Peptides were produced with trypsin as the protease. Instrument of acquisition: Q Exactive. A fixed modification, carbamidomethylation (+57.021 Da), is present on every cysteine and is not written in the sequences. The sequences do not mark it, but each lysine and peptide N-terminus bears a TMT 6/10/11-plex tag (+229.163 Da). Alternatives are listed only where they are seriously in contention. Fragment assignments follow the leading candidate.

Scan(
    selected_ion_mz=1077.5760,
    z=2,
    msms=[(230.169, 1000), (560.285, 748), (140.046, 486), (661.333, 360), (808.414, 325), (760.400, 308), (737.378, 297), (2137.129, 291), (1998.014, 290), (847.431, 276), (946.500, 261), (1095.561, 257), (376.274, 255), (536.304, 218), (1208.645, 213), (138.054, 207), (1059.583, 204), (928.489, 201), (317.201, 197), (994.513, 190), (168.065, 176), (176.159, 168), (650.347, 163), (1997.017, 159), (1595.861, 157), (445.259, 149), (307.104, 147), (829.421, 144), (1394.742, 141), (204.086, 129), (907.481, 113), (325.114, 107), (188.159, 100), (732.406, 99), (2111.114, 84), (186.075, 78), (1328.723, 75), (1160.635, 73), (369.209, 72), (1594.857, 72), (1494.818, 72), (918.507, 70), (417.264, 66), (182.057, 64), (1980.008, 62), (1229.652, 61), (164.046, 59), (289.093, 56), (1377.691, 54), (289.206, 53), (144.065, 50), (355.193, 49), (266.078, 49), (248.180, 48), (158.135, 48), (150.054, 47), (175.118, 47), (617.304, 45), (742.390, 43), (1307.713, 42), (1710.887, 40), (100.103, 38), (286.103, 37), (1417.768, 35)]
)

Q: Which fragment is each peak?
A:
376.274,y1
536.304,y2
650.347,y3
737.378,y4
808.414,y5
907.481,y6
994.513,y7
1095.561,y8
1208.645,y9
1307.713,y10
1394.742,y11
1594.857,y13
317.201,b1
445.259,b2
560.285,b3
661.333,b4
760.400,b5
847.431,b6
946.500,b7
1059.583,b8
1160.635,b9
1417.768,b12
742.390,b5-H2O
829.421,b6-H2O
928.489,b7-H2O
1229.652,b10-H2O
1328.723,b11-H2O
289.206,a1
417.264,a2
732.406,a5
918.507,a7
230.169,intact tag

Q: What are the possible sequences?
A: SQDTVSVITSVASNCK
Posterior probability: 0.99

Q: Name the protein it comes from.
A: Aminopeptidase (NEMVEDRAFT_v1g102784, A7S394), residues 762 to 777.

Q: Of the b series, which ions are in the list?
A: b1, b2, b3, b4, b5, b6, b7, b8, b9 and b12.

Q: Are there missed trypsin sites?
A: Missed cleavages: none.

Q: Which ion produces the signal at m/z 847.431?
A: The ion observed at m/z 847.431 is b6. It represents the first 6 residues (SQDTVS), charge 1+.